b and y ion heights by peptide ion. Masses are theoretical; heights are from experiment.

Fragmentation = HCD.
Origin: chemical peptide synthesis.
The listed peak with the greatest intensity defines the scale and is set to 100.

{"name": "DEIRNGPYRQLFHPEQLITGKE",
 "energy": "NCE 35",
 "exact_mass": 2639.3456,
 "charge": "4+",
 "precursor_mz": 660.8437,
 "peakList": [[148.060, 61, "y1"], [245.077, 9, "b2"], [276.155, 16, "y2"], [333.177, 10, "y3"], [343.167, 3, "b6(2+)"], [434.225, 14, "y4"], [507.777, 19, "y9(2+)"], [542.943, 8, "b13(3+)"], [547.309, 8, "y5"], [551.275, 6, "b9(2+)"], [575.294, 2, "b14(3+)"], [615.305, 4, "b10(2+)"], [618.308, 35, "b15(3+)"], [628.305, 4, "b5"], [660.994, 91, "b16(3+)"], [671.847, 9, "b11(2+)"], [698.689, 39, "b17(3+)"], [736.383, 6, "b18(3+)"], [745.381, 33, "b12(2+)"], [770.412, 6, "y13(2+)"], [789.073, 30, "b20(3+)"], [813.910, 100, "b13(2+)"], [842.447, 3, "y21(3+)"], [917.494, 7, "y8"], [926.958, 9, "b15(2+)"], [990.987, 10, "b16(2+)"], [1047.529, 5, "b17(2+)"]]}

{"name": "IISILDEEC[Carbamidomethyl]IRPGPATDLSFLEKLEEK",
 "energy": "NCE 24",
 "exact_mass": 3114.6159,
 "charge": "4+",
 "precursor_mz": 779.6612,
 "peakList": [[147.113, 3, "y1"], [227.175, 40, "b2"], [276.155, 2, "y2"], [314.207, 12, "b3"], [427.292, 6, "b4"], [518.282, 2, "y4"], [518.290, 2, "y8(2+)"], [540.376, 3, "b5"], [618.348, 2, "y10(2+)"], [671.855, 2, "b11(2+)"], [726.385, 3, "y12(2+)"], [761.904, 3, "y13(2+)"], [821.081, 5, "y21(3+)"], [859.423, 24, "y22(3+)"], [887.467, 8, "y16(2+)"], [897.118, 40, "y23(3+)"], [913.488, 4, "b8"], [934.812, 11, "y24(3+)"], [963.823, 100, "y25(3+)"], [965.518, 5, "y17(2+)"], [1001.518, 7, "y26(3+)"]]}

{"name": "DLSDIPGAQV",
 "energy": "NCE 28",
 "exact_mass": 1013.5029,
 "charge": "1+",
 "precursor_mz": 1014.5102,
 "peakList": [[229.118, 5, "b2"], [246.145, 3, "y2"], [316.150, 2, "b3"], [317.182, 2, "y3"], [374.203, 1, "y4"], [431.177, 13, "b4"], [471.256, 100, "y5"], [544.261, 4, "b5"], [584.340, 3, "y6"], [641.314, 1, "b6"], [698.336, 1, "b7"], [699.367, 1, "y7"], [769.373, 3, "b8"], [786.399, 1, "y8"], [897.431, 1, "b9"]]}

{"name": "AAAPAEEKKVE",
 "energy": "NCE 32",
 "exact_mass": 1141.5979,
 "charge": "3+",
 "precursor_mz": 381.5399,
 "peakList": [[143.081, 40, "b2"], [148.060, 15, "y1"], [214.119, 2, "b3"], [247.129, 7, "y2"], [375.224, 12, "y3"], [381.206, 1, "y6(2+)"], [416.724, 11, "y7(2+)"], [465.251, 100, "y8(2+)"], [500.769, 15, "y9(2+)"], [503.319, 10, "y4"], [632.361, 8, "y5"], [761.404, 15, "y6"], [832.441, 30, "y7"], [929.494, 8, "y8"]]}

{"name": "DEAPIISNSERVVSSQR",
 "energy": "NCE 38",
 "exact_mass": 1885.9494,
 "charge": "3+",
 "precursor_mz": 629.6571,
 "peakList": [[175.119, 41, "y1"], [245.077, 71, "b2"], [303.178, 2, "y2"], [316.114, 6, "b3"], [390.210, 3, "y3"], [413.167, 2, "b4"], [416.243, 8, "y7(2+)"], [477.242, 7, "y4"], [480.765, 3, "y8(2+)"], [524.281, 5, "y9(2+)"], [576.310, 7, "y5"], [581.302, 6, "y10(2+)"], [624.818, 48, "y11(2+)"], [675.378, 8, "y6"], [681.360, 100, "y12(2+)"], [737.902, 41, "y13(2+)"], [786.429, 70, "y14(2+)"], [821.947, 15, "y15(2+)"], [886.469, 2, "y16(2+)"]]}

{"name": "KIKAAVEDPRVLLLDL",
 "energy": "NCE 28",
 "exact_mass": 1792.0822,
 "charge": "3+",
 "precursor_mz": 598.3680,
 "peakList": [[132.102, 50, "y1"], [242.186, 3, "b2"], [247.129, 78, "y2"], [306.216, 2, "b6(2+)"], [360.213, 7, "y3"], [370.281, 3, "b3"], [370.737, 1, "b7(2+)"], [428.250, 8, "b8(2+)"], [441.318, 2, "b4"], [469.805, 1, "y8(2+)"], [473.297, 3, "y4"], [512.355, 3, "b5"], [554.827, 1, "b10(2+)"], [604.362, 3, "b11(2+)"], [611.424, 5, "b6"], [660.904, 26, "b12(2+)"], [717.446, 86, "b13(2+)"], [740.466, 2, "b7"], [773.988, 100, "b14(2+)"], [831.501, 93, "b15(2+)"], [855.493, 42, "b8"], [938.603, 3, "y8"]]}

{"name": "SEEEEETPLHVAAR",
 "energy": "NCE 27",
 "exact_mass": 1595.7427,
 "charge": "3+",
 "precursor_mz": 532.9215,
 "peakList": [[175.119, 5, "y1"], [217.082, 76, "b2"], [246.156, 3, "y2"], [277.164, 8, "y5(2+)"], [317.193, 12, "y3"], [333.706, 2, "y6(2+)"], [346.124, 15, "b3"], [382.232, 43, "y7(2+)"], [416.262, 12, "y4"], [432.756, 35, "y8(2+)"], [475.167, 5, "b4"], [497.277, 22, "y9(2+)"], [561.799, 41, "y10(2+)"], [604.210, 1, "b5"], [626.320, 53, "y11(2+)"], [666.405, 3, "y6"], [690.841, 100, "y12(2+)"], [755.363, 3, "y13(2+)"], [763.457, 42, "y7"], [864.505, 10, "y8"], [993.548, 5, "y9"], [1122.590, 3, "y10"]]}

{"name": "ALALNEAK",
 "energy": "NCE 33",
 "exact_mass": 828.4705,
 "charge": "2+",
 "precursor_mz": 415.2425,
 "peakList": [[147.113, 17, "y1"], [185.128, 52, "b2"], [218.150, 20, "y2"], [256.166, 7, "b3"], [323.182, 4, "y6(2+)"], [347.193, 8, "y3"], [461.235, 31, "y4"], [574.320, 36, "y5"], [645.357, 100, "y6"], [758.441, 7, "y7"]]}